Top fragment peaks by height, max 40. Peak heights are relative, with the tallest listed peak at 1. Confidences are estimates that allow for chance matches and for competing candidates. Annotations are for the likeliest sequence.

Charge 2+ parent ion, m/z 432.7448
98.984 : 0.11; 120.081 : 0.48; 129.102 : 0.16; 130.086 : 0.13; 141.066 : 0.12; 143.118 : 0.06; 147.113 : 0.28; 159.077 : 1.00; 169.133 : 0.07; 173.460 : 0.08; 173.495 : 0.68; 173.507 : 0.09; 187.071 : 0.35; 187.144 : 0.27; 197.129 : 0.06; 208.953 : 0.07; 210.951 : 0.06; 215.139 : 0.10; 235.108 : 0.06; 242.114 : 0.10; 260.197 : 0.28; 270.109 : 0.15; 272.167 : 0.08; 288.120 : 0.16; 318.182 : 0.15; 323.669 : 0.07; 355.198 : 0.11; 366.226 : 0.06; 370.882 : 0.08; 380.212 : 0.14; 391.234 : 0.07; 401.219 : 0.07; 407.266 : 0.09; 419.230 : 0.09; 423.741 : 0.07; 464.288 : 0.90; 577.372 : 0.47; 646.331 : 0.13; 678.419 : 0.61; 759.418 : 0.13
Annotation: {"147.113": "y1", "260.197": "y2", "407.266": "y3", "464.288": "y4", "577.372": "y5", "678.419": "y6", "187.071": "b2", "288.120": "b3", "129.102": "y1-H2O", "130.086": "y1-NH3", "366.226": "y7-H2O++", "270.109": "b3-H2O", "159.077": "a2", "423.741": "precursor-H2O++", "187.144": "int(TI-CO)", "197.129": "int(TI-H2O)", "215.139": "int(TI)", "318.182": "int(IGF)", "419.230": "int(TIGF)", "120.081": "imm(F)"}
Putative peptide: DATIGFLK, probability 99%
Chemical formula: C40H65N9O12 | Monoisotopic mass: 863.4753 Da | Cleavages seen: 6 of 7 | Precursor neutral mass: 863.475 Da | Order taken from the database: D1-A2

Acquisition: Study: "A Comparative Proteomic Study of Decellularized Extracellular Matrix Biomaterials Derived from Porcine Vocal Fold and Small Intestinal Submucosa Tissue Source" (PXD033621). The origin of the sample is Sus scrofa. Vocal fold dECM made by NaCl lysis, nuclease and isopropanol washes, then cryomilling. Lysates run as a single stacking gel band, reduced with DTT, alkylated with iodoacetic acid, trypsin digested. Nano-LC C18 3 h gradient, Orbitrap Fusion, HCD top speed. The protease here was trypsin. Mass spectrometer used: Orbitrap Fusion.